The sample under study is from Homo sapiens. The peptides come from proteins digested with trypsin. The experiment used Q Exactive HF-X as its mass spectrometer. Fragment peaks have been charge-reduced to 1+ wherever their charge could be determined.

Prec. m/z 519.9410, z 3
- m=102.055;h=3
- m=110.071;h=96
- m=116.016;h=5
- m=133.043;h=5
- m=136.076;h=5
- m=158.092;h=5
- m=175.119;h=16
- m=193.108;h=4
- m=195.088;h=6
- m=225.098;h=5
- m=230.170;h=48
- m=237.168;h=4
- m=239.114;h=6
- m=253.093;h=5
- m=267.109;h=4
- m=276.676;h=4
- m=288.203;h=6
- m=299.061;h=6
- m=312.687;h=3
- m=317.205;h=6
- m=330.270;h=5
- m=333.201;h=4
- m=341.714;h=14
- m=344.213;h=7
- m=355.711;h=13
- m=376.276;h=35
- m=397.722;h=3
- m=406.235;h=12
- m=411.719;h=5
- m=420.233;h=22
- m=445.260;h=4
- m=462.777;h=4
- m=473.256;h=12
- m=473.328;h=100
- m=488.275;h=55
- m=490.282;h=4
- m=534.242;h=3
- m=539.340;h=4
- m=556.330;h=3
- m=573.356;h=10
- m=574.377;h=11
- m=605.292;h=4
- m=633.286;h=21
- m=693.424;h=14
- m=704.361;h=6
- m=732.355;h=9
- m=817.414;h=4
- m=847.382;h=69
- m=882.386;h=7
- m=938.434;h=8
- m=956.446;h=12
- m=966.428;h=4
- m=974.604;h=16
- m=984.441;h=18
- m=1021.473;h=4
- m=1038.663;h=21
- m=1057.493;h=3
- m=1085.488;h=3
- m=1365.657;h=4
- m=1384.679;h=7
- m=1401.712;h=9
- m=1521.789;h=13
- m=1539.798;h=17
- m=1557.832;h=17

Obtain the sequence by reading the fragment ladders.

At charge 3+, a precursor m/z of 519.9410 gives a neutral mass of 1556.801 Da.

With water plus a proton (19.018) as the starting point, the y ladder from the C-terminus reads:
y1 376.276: +357.258 = K(+229.16)
y2 473.328: +97.052 = P
y3 574.377: +101.049 = T
What remains between the final y ion and the whole peptide (MH+)? 983.43 = a gap (residues unknown)

b series, N-terminal residue first, counted from a proton (1.007):
b1 344.213: +343.206 = N with the terminal +229.16
b2 473.256: +129.043 = E
b3 633.286: +160.030 = C(+57.02)
b4 732.355: +99.069 = V
b5 847.382: +115.027 = D
b6 984.441: +137.059 = H
b7 1085.488: +101.047 = T
From the last b ion to the whole peptide (MH+ - H2O): 454.31 = possibly K(+229.16) + P

For the matched peptide, (tmt)-NEC(cam)VDHTPK(tmt), the calculated mass is 1556.802 Da.

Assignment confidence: 99%
Assigned peaks:
102.06	immonium E
110.07	immonium H
133.04	immonium C(cam)
225.10	DH-CO internal
230.17	tag ion
237.17	y2 2+
239.11	HT internal
253.09	DH internal
344.21	b1
376.28	y1
445.26	a2
473.26	b2
473.33	y2
534.24	b7-H2O 2+
574.38	y3
605.29	a3
633.29	b3
693.42	y4-H2O
704.36	a4
732.36	b4
847.38	b5
956.45	a6
966.43	b6-H2O
984.44	b6
1057.49	a7
1085.49	b7